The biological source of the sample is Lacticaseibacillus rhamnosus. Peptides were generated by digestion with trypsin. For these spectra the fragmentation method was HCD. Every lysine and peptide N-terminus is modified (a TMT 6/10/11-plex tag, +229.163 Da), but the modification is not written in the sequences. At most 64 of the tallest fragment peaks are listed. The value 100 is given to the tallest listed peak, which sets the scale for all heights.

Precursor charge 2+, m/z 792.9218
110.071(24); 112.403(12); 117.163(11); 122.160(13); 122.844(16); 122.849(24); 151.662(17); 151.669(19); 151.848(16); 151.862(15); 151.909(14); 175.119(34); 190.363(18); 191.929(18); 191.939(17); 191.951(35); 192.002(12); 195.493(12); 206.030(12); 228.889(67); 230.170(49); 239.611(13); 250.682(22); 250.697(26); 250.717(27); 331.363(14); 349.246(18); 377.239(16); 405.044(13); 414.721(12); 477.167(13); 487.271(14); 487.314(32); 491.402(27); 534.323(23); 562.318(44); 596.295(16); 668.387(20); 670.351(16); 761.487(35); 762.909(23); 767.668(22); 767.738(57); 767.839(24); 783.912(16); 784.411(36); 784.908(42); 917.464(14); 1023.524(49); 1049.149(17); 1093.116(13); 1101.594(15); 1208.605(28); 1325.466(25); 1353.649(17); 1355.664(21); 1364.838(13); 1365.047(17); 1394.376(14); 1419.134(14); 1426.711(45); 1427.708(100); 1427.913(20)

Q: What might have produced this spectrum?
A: FGQPEEIAHTAR 0.99

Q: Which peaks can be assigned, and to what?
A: imm(H) at 110.071, y1 at 175.119, intact tag at 230.170, a1 at 349.246, b1 at 377.239, a3 at 534.323, b3 at 562.318, y11-NH3++ at 596.295, y6 at 668.387, b10++ at 670.351, p-H2O++ at 783.912, p-NH3++ at 784.411, p-NH3++ isotope at 784.908, b6 at 917.464, y9 at 1023.524, b8 at 1101.594, y11 at 1208.605

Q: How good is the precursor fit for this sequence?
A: That is an error of +2.0 ppm, since the calculated m/z is 792.9202.

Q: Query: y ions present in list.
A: y1, y6, y9 and y11.

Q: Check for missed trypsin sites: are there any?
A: The peptide contains none.

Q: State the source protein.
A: 3-oxoacyl-ACP reductase FabG (E6L36_04190, A0AB74IB51), residues 211 to 222 (shared; other genes: 2).